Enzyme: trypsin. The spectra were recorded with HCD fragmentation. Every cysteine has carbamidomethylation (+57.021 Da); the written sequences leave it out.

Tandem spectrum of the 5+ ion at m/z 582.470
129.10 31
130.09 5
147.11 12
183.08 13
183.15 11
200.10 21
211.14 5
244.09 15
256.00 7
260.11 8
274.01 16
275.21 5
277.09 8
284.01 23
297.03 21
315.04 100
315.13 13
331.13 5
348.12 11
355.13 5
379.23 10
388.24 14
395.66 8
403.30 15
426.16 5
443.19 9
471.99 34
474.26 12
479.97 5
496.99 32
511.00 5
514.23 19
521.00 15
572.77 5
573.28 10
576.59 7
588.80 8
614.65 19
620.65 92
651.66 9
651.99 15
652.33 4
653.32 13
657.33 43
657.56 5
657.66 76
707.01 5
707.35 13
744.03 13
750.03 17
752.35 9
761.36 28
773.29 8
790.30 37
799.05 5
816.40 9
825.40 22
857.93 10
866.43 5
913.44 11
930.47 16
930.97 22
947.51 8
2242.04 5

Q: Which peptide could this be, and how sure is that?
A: AQDGAAM[Oxidation]EMQPLKSEEGGDGDEKDKKK
ID confidence: 95%

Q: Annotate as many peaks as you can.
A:
* 147.11 = y1+ +K
* 275.21 = y2+ +K
* 403.30 = y3+ +K
* 388.24 = y6++ +EKD
* 947.51 = y8+ +GD
* 474.26 = y8++
* 588.80 = y11++ +GGD
* 653.32 = y12++ +E
* 761.36 = y14++ +SE
* 825.40 = y15++ +K
* 930.47 = y17++ +PL
* 620.65 = y17+++
* 707.01 = y19+++ +MQ
* 750.03 = y20+++ +E
* 799.05 = y21+++ +M[Oxidation]
* 200.10 = b2+ +AQ
* 315.13 = b3+ +D
* 443.19 = b5+ +GA
* 514.23 = b6+ +A
* 790.30 = b8+ +M[Oxidation]E
* 129.10 = y1-H2O+
* 130.09 = y1-NH3+
* 379.23 = y6-H2O++
* 752.35 = y14-H2O++
* 816.40 = y15-H2O++
* 183.08 = b2-NH3+
* 355.13 = b4-NH3+
* 426.16 = b5-NH3+
* 773.29 = b8-NH3+
* 183.15 = internal PL-CO
* 211.14 = internal PL
* 244.09 = internal QD
* 260.11 = internal MQ
* 277.09 = internal M[Oxidation]E
* 348.12 = internal AM[Oxidation]E
* 930.97 = y17++ M+1

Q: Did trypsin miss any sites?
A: Uncut after K13, K23, K25 and K26; total 4.

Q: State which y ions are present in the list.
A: y1, y2, y3, y6, y8, y11, y12, y14, y15, y17, y19, y20 and y21.

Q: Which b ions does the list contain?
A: b2, b3, b5, b6 and b8.

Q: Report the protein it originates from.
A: Plasma membrane calcium-transporting ATPase 1 (ATP2B1, P20020), residues 325 to 351.